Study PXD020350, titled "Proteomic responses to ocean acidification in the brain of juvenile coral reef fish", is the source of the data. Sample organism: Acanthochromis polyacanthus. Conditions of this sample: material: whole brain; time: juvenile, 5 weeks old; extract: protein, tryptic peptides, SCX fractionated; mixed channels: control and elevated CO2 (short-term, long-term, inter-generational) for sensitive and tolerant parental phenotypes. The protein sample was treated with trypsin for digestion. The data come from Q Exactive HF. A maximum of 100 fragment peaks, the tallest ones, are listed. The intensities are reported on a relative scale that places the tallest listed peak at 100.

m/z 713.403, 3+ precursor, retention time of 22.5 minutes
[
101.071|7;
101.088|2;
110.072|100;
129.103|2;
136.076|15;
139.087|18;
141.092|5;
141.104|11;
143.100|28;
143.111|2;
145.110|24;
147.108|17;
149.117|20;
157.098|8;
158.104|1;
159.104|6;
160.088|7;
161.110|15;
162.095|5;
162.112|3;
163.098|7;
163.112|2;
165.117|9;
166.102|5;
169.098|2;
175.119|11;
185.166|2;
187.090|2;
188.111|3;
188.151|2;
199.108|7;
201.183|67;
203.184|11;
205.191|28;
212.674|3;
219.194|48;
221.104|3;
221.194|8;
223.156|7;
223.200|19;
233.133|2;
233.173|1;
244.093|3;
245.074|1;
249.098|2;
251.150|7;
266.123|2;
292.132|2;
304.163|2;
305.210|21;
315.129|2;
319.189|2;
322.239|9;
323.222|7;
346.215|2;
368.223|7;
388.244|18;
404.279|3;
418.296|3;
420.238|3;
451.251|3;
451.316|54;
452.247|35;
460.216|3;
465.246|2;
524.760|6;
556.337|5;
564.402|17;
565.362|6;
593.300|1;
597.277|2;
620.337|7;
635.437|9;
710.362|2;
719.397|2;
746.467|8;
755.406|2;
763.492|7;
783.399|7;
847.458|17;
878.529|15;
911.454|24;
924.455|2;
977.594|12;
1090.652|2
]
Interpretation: [iTRAQ8plex]-M[Oxidation]PAYQHLVDQAIK[iTRAQ8plex]
Est. probability: 0.99
Mods: an iTRAQ 8-plex tag on the N-terminus, oxidation on M1 and an iTRAQ 8-plex tag on K13
Explained intensity: 43%
Cleavages seen: 11 of 12
Source protein: Transaldolase (A0A3Q1EC85)
Protein positions: 56-68
Taxon: Acanthochromis polyacanthus
Observed mass: 2137.187 Da
Explained peaks: 101.071 imm Q, 110.072 imm H, 136.076 imm Y, 305.210 cleaved tag, 315.129 int(DQA), 451.316 y1, 452.247 b1, 460.216 int(PAYQ), 465.246 int(HLVD), 524.760 b6^2+, 556.337 b3-64, 564.402 y2, 597.277 int(PAYQH), 620.337 b3, 635.437 y3, 710.362 int(PAYQHL), 719.397 b4-64, 746.467 y4-17, 755.406 a4, 763.492 y4, 783.399 b4, 847.458 b5-64, 878.529 y5, 911.454 b5, 977.594 y6